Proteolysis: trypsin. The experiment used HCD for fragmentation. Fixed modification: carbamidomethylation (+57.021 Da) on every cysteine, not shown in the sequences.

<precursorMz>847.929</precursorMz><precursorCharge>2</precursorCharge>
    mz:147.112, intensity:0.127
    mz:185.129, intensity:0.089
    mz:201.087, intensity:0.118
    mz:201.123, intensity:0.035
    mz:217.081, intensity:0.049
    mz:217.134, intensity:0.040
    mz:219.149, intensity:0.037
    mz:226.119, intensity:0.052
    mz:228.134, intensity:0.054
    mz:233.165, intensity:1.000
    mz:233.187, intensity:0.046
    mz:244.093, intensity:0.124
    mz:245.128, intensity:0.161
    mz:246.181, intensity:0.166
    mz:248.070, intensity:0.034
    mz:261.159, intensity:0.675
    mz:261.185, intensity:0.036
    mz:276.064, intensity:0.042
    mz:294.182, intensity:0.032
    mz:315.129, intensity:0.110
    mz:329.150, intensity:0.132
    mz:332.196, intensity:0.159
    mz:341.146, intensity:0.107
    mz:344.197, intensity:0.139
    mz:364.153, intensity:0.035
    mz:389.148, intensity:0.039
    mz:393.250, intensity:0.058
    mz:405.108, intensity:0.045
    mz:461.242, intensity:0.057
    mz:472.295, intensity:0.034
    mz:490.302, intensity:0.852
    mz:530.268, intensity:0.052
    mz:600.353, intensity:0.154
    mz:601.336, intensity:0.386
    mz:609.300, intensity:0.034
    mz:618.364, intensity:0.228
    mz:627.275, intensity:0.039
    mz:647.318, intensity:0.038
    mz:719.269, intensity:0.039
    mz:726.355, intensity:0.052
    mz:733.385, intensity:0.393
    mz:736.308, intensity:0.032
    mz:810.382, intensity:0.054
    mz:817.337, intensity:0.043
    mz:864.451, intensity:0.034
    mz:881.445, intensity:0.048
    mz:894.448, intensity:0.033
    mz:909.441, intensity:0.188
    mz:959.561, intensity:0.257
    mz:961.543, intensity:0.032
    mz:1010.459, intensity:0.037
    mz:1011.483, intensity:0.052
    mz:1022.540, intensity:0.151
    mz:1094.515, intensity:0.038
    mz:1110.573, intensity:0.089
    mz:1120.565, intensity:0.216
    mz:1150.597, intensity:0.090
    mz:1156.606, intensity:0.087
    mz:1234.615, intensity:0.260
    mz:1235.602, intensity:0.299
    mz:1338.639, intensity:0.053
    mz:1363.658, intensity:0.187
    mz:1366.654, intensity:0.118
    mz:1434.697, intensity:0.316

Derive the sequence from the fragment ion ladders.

The precursor appears at m/z 847.929 with charge 2+; its neutral mass is 1693.843 Da.

For the y series, read from the C-terminus and start from water plus a proton (19.018):
y1 147.112: +128.094 = K
y2 246.181: +99.069 = V
y3 393.250: +147.069 = F
y4 490.302: +97.052 = P
y5 618.364: +128.062 = Q
y6 733.385: +115.021 = D
y8 959.561: +226.176 = a gap consistent with L/I + L/I
y10 1234.615: +275.054 = a gap that could be C(+57.02) + D
y11 1363.658: +129.043 = E
y12 1434.697: +71.039 = A
Difference between MH+ and the last y ion: 260.15 = a gap that could be F + L/I

Reading the b ions from the N-terminus, with a proton (1.007) as the start:
b2 261.159: +260.152 = a gap that could be F + L/I
b3 332.196: +71.037 = A
b4 461.242: +129.046 = E
b6 736.308: +275.066 = a gap that could be C(+57.02) + D

Sequence with mass gaps: [260.152]AE[275.066][226.176]DQPFVK.

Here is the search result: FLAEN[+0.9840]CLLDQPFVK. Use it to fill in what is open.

260.152: FL, 260.152 by calculation
275.066: N[+0.9840]C[+57.0215], 275.058 by calculation
226.176: LL, 226.168 by calculation
The whole peptide comes to 1693.839 Da, against 1693.843 measured.

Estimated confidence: almost certain
Peak assignments: 147.112: y1, 185.129: internal LA, 201.087: internal AE, 217.134: internal PF-CO, 226.119: internal QP, 233.165: a2, 244.093: internal DQ, 245.128: internal PF, 246.181: y2, 248.070: internal N[+0.9840]C-CO, 261.159: b2, 276.064: internal N[+0.9840]C, 332.196: b3, 341.146: internal DQP, 344.197: internal PFV, 389.148: internal N[+0.9840]CL, 393.250: y3, 405.108: internal EN[+0.9840]C, 461.242: b4, 472.295: y4-H2O, 490.302: y4, 601.336: y5-NH3, 609.300: y10-NH3(2+), 618.364: y5, 719.269: b6-NH3, 733.385: y6, 736.308: b6, 959.561: y8, 1234.615: y10, 1363.658: y11, 1434.697: y12